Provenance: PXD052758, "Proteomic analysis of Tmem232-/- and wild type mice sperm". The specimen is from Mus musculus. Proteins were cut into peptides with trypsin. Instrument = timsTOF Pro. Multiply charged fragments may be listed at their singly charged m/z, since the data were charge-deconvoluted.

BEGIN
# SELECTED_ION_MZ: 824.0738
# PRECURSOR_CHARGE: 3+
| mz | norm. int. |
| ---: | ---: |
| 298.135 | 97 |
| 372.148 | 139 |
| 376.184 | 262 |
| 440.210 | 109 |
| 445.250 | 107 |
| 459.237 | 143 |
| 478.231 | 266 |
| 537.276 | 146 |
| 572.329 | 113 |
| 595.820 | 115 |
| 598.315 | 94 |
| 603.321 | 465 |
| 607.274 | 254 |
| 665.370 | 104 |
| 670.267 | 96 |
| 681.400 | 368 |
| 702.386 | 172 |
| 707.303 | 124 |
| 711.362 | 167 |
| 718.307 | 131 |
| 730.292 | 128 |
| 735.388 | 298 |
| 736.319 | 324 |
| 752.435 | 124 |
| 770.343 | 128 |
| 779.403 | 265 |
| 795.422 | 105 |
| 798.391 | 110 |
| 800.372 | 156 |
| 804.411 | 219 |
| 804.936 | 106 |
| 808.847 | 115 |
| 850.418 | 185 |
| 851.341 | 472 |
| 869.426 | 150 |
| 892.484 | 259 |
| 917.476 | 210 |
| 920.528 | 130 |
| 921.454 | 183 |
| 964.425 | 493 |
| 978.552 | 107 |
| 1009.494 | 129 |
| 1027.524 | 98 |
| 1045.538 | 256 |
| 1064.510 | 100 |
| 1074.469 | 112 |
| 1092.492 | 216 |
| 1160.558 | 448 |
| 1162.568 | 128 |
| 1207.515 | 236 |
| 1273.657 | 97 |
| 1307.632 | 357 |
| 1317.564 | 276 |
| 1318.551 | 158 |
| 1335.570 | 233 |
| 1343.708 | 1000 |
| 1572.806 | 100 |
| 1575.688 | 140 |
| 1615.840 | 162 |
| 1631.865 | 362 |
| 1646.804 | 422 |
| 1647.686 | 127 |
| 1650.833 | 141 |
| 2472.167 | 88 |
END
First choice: FFASPQKEEVPTSTADYIFHR (prob. 90%)
PTMs: none
Elemental formula: C114H164N28O34
Monoisotopic mass: 2469.1965 Da
Precursor mass error: +1.3 ppm
Matched intensity: 10%
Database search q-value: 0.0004
From protein: Armadillo-like helical domain containing 2 (Armh2, A0A286YCZ6)
Neutral mass: 2469.200 Da
Order not fixed by the main ion series: F1-S4, P5-E9, P11-T14, I18-R21
Ion assignments:
572.33  y4+
735.39  y5+
850.42  y6+
921.45  y7+
1307.63  y11+
1009.49  y17++
1064.51  b9+